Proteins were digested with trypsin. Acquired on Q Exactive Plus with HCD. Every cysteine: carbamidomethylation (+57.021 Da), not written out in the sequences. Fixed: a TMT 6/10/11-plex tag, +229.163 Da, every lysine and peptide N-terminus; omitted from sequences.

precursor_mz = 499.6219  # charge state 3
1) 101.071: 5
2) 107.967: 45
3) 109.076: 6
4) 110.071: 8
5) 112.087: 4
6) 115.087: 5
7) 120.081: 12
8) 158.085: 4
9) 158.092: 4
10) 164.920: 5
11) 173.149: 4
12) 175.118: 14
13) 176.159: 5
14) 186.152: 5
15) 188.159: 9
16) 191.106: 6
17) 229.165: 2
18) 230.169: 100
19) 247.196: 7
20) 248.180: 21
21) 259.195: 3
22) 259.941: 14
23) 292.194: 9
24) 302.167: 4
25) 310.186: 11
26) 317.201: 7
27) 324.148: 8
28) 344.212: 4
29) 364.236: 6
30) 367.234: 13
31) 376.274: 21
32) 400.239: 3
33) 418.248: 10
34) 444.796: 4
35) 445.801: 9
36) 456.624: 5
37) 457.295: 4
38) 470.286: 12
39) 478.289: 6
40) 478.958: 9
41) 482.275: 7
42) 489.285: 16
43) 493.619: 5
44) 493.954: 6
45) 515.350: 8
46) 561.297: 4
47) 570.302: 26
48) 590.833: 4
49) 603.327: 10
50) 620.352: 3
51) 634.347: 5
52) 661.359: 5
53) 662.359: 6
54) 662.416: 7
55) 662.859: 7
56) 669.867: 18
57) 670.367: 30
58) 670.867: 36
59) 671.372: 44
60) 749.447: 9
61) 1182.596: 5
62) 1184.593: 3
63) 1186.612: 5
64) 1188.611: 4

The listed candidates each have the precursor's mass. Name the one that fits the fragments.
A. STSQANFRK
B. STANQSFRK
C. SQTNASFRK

Answer B: STANQSFRK. Ion matches (b and y): 5 for A, 7 for B and 4 for C.

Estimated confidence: near certain
Peak assignments: 101.071 Q immonium, 112.087 R-NH3 immonium, 120.081 F immonium, 230.169 whole tag, 317.201 b1, 376.274 y1, 400.239 b2-H2O, 418.248 b2, 489.285 b3, 493.619 precursor-H2O 3+, 493.954 precursor-H2O 3+ 13C, 515.350 y2-NH3, 561.297 b8 2+, 590.833 y8 2+, 603.327 b4, 662.416 y3-NH3, 749.447 y4-NH3